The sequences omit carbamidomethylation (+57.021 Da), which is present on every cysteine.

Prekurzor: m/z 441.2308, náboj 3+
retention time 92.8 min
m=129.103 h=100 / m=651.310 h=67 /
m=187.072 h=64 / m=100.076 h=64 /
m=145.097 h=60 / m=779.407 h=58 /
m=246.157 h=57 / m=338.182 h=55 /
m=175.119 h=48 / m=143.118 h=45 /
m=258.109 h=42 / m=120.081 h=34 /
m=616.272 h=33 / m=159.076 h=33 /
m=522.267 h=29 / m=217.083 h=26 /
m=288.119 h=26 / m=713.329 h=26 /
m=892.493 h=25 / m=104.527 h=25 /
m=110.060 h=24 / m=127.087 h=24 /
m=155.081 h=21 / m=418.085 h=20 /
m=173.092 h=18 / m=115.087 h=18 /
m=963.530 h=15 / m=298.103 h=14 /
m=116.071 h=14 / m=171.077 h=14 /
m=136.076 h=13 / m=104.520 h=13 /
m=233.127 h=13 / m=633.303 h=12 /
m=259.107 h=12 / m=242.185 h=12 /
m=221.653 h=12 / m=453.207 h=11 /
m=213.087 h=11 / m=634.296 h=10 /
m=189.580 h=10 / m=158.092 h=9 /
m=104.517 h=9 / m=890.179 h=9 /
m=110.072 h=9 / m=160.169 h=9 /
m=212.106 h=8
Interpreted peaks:
120.08  imm F
145.10  a2
155.08  b2-H2O
158.09  y1-NH3
173.09  b2
175.12  y1
246.16  y2
258.11  internal DAA
288.12  b3
522.27  y4
633.30  y5-H2O
651.31  y5
779.41  y6
892.49  y7
963.53  y8
Peptide matches:
#1 ATDAALKEFEAR (confidence 99%)
PTMs: none | Formula: C57H92N16O20 | Matched intensity: 41% | Cleavages seen: 9 of 11 | From protein: Large ribosomal subunit protein bL9 (rplI, Q7WL32) | Order not shown by the fragments: A1-T2, F9-E10

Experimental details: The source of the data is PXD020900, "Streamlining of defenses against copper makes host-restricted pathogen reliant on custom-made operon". The sample material stems from Bordetella bronchiseptica. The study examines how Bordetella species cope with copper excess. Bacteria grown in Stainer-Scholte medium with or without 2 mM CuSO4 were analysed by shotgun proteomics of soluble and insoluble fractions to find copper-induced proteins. Recorded for this sample: material: cells; medium: Stainer-Scholte medium. Protein cleavage by trypsin. Measurements were performed with Q Exactive as the instrument.